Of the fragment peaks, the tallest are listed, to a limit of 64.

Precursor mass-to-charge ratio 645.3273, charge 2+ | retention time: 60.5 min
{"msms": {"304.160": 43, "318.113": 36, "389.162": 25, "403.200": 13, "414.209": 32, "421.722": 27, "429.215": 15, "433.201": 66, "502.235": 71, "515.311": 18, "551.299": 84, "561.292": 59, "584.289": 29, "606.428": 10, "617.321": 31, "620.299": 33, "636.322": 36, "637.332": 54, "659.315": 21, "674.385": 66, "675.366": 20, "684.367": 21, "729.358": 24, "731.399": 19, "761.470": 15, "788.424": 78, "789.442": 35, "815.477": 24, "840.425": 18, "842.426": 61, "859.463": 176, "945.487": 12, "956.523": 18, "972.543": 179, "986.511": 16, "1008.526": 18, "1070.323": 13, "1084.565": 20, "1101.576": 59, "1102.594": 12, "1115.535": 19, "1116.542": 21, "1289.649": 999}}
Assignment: GMELANLKEER (prob. 99%)
Modifications: none
Chemical formula: C53H92N16O19S
Monoisotopic mass: 1288.6445 Da
Cleavages seen: 9 of 10
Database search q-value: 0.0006
From protein: Chaperone protein ClpB (clpB, A5FED1)
Protein positions: 440-450
Organism: Flavobacterium johnsoniae
Stretches of unproven order: G1-M2
Assignments:
ion	m/z
y2	304.16
b3	318.11
y7-NH3 2+	421.72
y3	433.20
b5	502.24
y9 2+	551.30
y4	561.29
p-H2O 2+	636.32
y5	674.39
b7	729.36
y6	788.42
b8-NH3	840.43
y7-NH3	842.43
y7	859.46
y8	972.54
b9	986.51
y9-NH3	1084.57
y9	1101.58
b10	1115.54
b10 isotope	1116.54
p	1289.65

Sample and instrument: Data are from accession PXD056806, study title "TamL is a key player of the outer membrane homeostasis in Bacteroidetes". The sample was sourced from Flavobacterium johnsoniae. Recorded for this sample: medium: CYE medium. Protein digestion was performed with trypsin. The mass spectrometer used for acquisition was timsTOF Pro.